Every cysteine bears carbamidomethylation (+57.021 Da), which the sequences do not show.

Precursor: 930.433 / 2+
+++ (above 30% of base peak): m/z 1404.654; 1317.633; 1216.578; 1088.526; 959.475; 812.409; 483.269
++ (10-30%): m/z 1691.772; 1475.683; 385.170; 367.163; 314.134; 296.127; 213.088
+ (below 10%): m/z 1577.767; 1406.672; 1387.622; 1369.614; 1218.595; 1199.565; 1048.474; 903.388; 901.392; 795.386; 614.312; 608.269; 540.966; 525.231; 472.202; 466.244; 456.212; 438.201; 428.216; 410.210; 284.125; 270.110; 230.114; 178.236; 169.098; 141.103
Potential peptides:
  APDTASTQEFPTMPGGPR (99%)
Modified residues: none | Matched intensity: 94% | Bonds covered: 11 of 17 | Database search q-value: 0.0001 | Observed mass: 1858.851 Da
Interpreted peaks:
y(5)	483.269
y(6)	614.312
y(8)	812.409
y(9)	959.475
y(10)	1088.526
y(11)	1216.578
y(12)	1317.633
y(13)	1404.654
y(14)	1475.683
y(16)	1691.772
b(2)	169.098
b(3)	284.125
b(4)	385.170
b(5)	456.212
b(9)	901.392
b(10)	1048.474
y(5)-NH3	466.244
y(8)-NH3	795.386
y(11)-NH3	1199.565
y(13)-NH3	1387.622
b(4)-H2O	367.163
b(5)-H2O	438.201
b(6)-H2O	525.231
a(2)	141.103
a(5)	428.216
internal PD	213.088
internal TQ	230.114
internal PDT-H2O	296.127
internal PDT	314.134
internal PDTAS	472.202

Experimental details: Species in the dataset: Spodoptera frugiperda and Trichoplusia ni. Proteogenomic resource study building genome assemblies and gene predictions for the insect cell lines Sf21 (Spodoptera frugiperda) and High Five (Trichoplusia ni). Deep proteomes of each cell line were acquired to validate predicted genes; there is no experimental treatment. Experimental condition: strain: High Five; material: cells; extract: tryptic peptides, high pH reversed-phase prefractionated; method: MaxQuant Andromeda peak list, HCD FTMS. The peptides come from proteins digested with trypsin. Note that fragments of known charge are reported as if singly charged.